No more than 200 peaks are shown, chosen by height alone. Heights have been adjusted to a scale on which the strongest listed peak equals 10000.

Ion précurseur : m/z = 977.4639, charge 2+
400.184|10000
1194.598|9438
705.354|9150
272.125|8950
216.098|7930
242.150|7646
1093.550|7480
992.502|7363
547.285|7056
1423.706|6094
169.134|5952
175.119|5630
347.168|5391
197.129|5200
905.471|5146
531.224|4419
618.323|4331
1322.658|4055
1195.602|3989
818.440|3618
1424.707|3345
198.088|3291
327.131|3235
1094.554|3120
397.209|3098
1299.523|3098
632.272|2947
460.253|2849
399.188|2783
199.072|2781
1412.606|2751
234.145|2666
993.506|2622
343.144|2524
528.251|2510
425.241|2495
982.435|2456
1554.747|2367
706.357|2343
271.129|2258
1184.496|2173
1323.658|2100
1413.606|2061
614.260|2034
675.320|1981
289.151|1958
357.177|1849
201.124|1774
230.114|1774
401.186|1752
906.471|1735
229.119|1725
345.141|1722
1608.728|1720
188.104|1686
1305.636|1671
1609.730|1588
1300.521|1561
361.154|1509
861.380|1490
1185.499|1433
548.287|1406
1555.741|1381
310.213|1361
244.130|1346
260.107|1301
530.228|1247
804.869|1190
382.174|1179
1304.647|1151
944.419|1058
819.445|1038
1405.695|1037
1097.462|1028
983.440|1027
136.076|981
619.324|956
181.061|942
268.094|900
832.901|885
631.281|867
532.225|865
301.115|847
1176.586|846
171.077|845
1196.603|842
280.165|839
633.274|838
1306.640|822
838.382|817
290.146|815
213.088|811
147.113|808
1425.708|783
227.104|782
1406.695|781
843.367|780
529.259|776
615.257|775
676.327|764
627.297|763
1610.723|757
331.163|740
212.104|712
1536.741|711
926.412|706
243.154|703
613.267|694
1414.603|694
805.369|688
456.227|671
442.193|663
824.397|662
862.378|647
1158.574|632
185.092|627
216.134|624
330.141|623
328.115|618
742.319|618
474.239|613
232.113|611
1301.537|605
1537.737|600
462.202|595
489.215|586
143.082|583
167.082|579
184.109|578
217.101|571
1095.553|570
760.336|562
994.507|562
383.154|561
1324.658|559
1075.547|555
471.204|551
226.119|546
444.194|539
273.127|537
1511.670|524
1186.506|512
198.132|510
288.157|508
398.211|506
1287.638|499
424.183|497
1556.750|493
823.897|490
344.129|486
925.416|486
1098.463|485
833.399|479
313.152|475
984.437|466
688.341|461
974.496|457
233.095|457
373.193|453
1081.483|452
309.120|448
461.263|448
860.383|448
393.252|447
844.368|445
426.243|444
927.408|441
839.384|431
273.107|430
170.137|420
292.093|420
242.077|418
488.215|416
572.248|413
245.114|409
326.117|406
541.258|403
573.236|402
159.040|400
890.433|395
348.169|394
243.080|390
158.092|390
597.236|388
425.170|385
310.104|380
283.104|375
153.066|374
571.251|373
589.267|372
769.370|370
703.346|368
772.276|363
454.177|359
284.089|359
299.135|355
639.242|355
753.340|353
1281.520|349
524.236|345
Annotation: y1 +R (175.119); y2 +D (290.146); y3 +G (347.168); y4 +L (460.253); y5 +S (547.285); y6 +A (618.323); y7 +S (705.354); y8 +L (818.440); y9 +S (905.471); y10 +S (992.502); y11 +T (1093.550); y12 +T (1194.598); y13 +Q (1322.658); y14 +T (1423.706); y15 +M (1554.747); b1 +[Carbamyl]-D (159.040); b2 +I (272.125); b3 +Q (400.184); b4 +M (531.224); b5 +T (632.272); b6 +Q (760.336); b7 +T (861.380); y1-NH3 (158.092); y3-NH3 (330.141); y10-H2O (974.496); y11-H2O (1075.547); y12-H2O (1176.586); y13-H2O (1304.647); y13-NH3 (1305.636); y14-H2O (1405.695); y14-H2O²⁺ (703.346); y15-H2O (1536.741); y15-NH3²⁺ (769.370); y16-H2O²⁺ (832.901); b3-H2O (382.174); b3-NH3 (383.154); b5-H2O (614.260); b6-H2O (742.319); b7-H2O (843.367); b8-H2O (944.419); a2 (244.130); int(SL) (201.124); int(TQ-H2O) (212.104); int(TQ) (230.114); int(QM-CO) (232.113); int(MT) (233.095); int(IQ) (242.150); int(QM) (260.107); int(SSL) (288.157); int(TQT-H2O) (313.152); int(TQT) (331.163); int(QMT-H2O) (343.144); int(QMT) (361.154); int(IQM) (373.193); int(MTQT) (462.202); int(IQMT) (474.239); int(QMTQ) (489.215); int(IQ) isotope (243.154); b2 isotope (273.127); y3 isotope (348.169); b3 isotope (401.186); b4 isotope (532.225); y5 isotope (548.287); y6 isotope (619.324); b5 isotope (633.274); y7 isotope (706.357); y8 isotope (819.445); y16-H2O²⁺ isotope (833.399); b7-H2O isotope (844.368); b7 isotope (862.378); y9 isotope (906.471); y10 isotope (993.506); y10 2nd isotope (994.507); y11 isotope (1094.554); y11 2nd isotope (1095.553); y12 isotope (1195.602); y12 2nd isotope (1196.603); y13-NH3 isotope (1306.640); y13 isotope (1323.658); y13 2nd isotope (1324.658); y14-H2O isotope (1406.695); y14 isotope (1424.707); y14 2nd isotope (1425.708); y15-H2O isotope (1537.737); y15 isotope (1555.741); y15 2nd isotope (1556.750)
First choice: [Carbamyl]-DIQMTQTTSSLSASLGDR
Est. probability: 75%
Other contenders: something unlisted - 25%

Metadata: For digestion, trypsin was used. Peptides were fragmented with HCD and the spectra were recorded on Q Exactive HF.